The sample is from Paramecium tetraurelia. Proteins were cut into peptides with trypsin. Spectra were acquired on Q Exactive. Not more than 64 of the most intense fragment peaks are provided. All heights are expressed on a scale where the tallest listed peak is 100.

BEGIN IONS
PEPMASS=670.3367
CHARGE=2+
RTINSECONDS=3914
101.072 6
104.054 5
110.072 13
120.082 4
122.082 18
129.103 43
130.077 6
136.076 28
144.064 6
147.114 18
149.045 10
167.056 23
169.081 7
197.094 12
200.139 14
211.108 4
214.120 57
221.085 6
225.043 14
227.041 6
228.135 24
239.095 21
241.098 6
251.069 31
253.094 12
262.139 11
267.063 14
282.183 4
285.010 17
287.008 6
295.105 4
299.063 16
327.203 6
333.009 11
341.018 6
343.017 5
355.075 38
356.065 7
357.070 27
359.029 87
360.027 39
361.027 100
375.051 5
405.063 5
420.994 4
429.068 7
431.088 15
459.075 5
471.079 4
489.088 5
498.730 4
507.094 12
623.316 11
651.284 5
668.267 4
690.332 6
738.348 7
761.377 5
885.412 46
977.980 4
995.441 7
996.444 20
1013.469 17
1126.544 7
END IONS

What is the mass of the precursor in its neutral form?
1338.659 Da, found by subtracting 1.00728 from the m/z and multiplying the difference by 2.

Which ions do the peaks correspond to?
214.120 b(2), 885.412 y(7), 129.103 y(1)-H2O, 136.076 immonium Y, 996.444 y(8)-NH3, 147.114 y(1), 1013.469 y(8), 200.139 y(2)-H2O, 197.094 b(2)-NH3, 623.316 y(5), 738.348 y(6), 1126.544 y(9), 101.072 immonium Q, 327.203 b(3), 498.730 y(8)-NH3++, 120.082 immonium F

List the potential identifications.
* VNIQFDQNYAK: very high

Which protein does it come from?
Aminopeptidase (GSPATT00019968001, A0DTA8), residues 158 to 168.